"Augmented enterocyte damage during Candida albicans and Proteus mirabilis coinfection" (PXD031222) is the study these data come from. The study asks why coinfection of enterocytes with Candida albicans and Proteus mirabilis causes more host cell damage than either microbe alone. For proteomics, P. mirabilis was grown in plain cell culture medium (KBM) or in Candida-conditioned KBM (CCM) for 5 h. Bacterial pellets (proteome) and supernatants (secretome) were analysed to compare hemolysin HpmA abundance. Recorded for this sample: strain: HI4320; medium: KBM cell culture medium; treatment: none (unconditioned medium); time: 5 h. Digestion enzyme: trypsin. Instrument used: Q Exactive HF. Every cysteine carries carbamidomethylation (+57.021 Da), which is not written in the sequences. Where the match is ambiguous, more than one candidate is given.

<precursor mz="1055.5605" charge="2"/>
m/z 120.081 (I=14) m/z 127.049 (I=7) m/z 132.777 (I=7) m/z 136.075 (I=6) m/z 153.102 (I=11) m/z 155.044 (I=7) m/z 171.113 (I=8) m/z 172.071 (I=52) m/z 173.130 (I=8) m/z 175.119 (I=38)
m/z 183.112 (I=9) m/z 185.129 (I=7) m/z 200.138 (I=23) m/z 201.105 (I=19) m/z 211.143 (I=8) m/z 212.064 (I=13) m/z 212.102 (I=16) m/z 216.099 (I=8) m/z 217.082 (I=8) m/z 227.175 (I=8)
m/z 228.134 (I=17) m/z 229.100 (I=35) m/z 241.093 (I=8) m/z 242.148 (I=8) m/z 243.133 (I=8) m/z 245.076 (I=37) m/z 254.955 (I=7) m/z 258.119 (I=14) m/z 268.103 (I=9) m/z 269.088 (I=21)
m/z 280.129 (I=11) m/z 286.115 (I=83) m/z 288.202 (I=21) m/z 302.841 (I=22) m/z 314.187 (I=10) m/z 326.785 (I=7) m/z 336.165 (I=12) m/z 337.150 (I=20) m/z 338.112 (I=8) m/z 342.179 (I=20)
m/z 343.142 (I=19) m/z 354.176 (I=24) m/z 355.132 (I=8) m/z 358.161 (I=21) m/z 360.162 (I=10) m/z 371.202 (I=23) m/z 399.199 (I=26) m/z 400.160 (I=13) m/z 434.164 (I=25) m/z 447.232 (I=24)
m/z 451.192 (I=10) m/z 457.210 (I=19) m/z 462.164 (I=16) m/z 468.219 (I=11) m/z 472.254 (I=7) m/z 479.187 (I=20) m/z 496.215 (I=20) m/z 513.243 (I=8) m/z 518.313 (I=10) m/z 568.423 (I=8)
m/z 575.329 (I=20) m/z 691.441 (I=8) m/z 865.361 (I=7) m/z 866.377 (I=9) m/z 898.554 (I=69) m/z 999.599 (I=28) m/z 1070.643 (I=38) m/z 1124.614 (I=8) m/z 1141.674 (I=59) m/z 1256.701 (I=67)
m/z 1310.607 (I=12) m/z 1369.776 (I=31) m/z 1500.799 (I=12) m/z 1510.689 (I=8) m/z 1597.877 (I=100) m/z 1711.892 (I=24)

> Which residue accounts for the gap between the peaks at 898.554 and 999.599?
Gap: 101.045 | Match: threonine (T) | Residue mass: 101.048

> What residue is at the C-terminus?
Arginine, written R.

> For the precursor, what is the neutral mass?
A neutral mass of 2109.106 Da follows from (m/z − 1.00728) × 2.

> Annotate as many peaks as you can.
[(175.119, "y(1)"), (288.202, "y(2)"), (518.313, "y(4)"), (575.329, "y(5)"), (898.554, "y(8)"), (999.599, "y(9)"), (1070.643, "y(10)"), (1141.674, "y(11)"), (1256.701, "y(12)"), (1369.776, "y(13)"), (1597.877, "y(15)"), (172.071, "b(2)"), (286.115, "b(3)"), (399.199, "b(4)"), (513.243, "b(5)"), (155.044, "b(2)-NH3"), (268.103, "b(3)-H2O"), (269.088, "b(3)-NH3"), (496.215, "b(5)-NH3"), (258.119, "a(3)"), (371.202, "a(4)"), (171.113, "internal LG"), (200.138, "internal NI-CO"), (201.105, "internal PM-CO"), (211.143, "internal PL"), (212.102, "internal NP"), (227.175, "internal LL"), (228.134, "internal NI"), (229.100, "internal PM"), (342.179, "internal NNI"), (343.142, "internal NPM"), (457.210, "internal PMID")]

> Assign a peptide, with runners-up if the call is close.
GNNINPMIDAATPLLGMVLR, probability 99%

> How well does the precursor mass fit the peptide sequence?
Calc. m/z 1055.5610, error -0.5 ppm.